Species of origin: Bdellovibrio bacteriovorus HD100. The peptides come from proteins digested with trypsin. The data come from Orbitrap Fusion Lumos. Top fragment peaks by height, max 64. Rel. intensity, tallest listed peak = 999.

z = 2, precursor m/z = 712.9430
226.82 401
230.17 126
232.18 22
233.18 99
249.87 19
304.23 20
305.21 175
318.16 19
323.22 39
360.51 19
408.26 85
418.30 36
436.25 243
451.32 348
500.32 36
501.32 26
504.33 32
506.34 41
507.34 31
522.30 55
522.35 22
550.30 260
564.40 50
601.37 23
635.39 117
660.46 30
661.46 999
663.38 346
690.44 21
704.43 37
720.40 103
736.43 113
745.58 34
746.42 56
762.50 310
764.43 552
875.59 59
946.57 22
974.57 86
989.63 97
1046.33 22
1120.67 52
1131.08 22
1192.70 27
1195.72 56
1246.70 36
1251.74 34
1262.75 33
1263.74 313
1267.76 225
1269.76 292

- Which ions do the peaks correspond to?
  451.32 (y1 +K[TMTpro]) | 564.40 (y2 +L) | 661.46 (y3 +P) | 762.50 (y4 +T) | 875.59 (y5 +L) | 989.63 (y6 +N) | 436.25 (b1 +[TMTpro]-M) | 550.30 (b2 +N) | 663.38 (b3 +L) | 764.43 (b4 +T) | 974.57 (b6 +PL) | 746.42 (b4-H2O) | 408.26 (a1) | 522.30 (a2) | 635.39 (a3) | 736.43 (a4) | 946.57 (a6) | 704.43 (precursor-NH3²⁺) | 305.21 (intact tag)

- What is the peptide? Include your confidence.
  - [TMTpro]-MNLTPLK[TMTpro]	99%

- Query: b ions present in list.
  b1, b2, b3, b4 and b6.

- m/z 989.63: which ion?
  What appears at m/z 989.63 is y6, namely the last 6 residues (NLTPLK), charge 1+.

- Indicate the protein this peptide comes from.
  S-formylglutathione hydrolase (esd, Q6MPF6), residues 1 to 7.

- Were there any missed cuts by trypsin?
  None present.